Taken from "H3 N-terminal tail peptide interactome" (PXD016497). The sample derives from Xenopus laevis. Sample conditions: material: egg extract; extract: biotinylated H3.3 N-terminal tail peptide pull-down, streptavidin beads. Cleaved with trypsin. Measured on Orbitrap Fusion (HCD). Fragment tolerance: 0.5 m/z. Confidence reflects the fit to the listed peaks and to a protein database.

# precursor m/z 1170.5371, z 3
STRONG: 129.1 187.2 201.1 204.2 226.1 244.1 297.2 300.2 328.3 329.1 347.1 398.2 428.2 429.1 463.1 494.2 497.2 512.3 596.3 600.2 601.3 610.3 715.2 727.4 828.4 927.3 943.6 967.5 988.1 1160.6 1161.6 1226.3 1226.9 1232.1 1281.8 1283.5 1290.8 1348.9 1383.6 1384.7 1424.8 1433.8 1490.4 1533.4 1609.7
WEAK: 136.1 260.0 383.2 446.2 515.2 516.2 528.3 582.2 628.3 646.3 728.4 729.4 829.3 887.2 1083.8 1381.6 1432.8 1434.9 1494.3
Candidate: GAMSVSLVADQNPFTQAALNSDDCFVLDHGSDGK, good
Modified residues: none | Explained intensity: 34% | Neutral mass: 3508.589 Da | Stretches of unproven order: G1-M3, S6-L7, V8-Q11, N12-F25, G30-D32, G33-K34
Assignments:
mz,ion
600.2,y6
715.2,y7
329.1,b4-H2O
828.4,y8
1226.3,y23++
927.3,y9
347.1,b4
463.1,y5
428.2,b5-H2O
129.1,b2 or y1-H2O
727.4,b8-H2O
1283.5,b25-H2O++ or b25-NH3++
204.2,y2
1432.8,y27++
446.2,b5
628.3,b7-H2O
260.0,b3
646.3,b7
515.2,b6-H2O
829.3,y8 iso1
582.2,y6-H2O